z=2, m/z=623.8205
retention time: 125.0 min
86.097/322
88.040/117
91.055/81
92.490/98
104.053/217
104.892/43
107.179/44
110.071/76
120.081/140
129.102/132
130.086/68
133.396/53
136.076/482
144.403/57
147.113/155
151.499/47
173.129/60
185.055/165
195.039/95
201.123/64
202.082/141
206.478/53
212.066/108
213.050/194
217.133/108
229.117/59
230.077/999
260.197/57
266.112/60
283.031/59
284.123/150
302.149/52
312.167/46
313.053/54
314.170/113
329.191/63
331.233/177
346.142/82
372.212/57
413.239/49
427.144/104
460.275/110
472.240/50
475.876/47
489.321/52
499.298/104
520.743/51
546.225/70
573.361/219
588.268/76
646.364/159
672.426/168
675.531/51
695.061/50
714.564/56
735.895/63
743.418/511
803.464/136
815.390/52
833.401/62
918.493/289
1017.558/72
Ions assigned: y1 +K at 147.113, y2 +L at 260.197, y3 +A at 331.233, y4 +E at 460.275, y5 +L at 573.361, y6 +V at 672.426, y7 +M at 803.464, y8 +D at 918.493, y9 +V at 1017.558, b2 +DN at 230.077, y1-H2O at 129.102, y1-NH3 at 130.086, b2-H2O at 212.066, b2-NH3 at 213.050, b4-NH3 at 427.144, a1 at 88.040, a2 at 202.082, internal LEA at 314.170, internal VDM at 346.142, internal VLEA at 413.239, immonium L/I at 86.097, immonium M at 104.053
Possible identities:
#1 DNVDMVLEALK [secure]
Modifications: none; Formula: C53H91N13O19S; Precursor mass error: -0.8 ppm; Bond coverage: 9 of 10; Species: Sparus aurata; Stretches of unproven order: D1-N2

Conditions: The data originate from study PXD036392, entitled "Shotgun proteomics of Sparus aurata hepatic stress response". organism=Sparus aurata. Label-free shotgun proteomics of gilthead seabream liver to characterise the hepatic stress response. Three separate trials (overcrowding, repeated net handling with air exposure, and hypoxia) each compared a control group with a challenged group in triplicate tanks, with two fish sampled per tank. The sample: material: liver; trial: net handling; time: 45 days. Protease for the digest: trypsin. Data were collected on Q Exactive.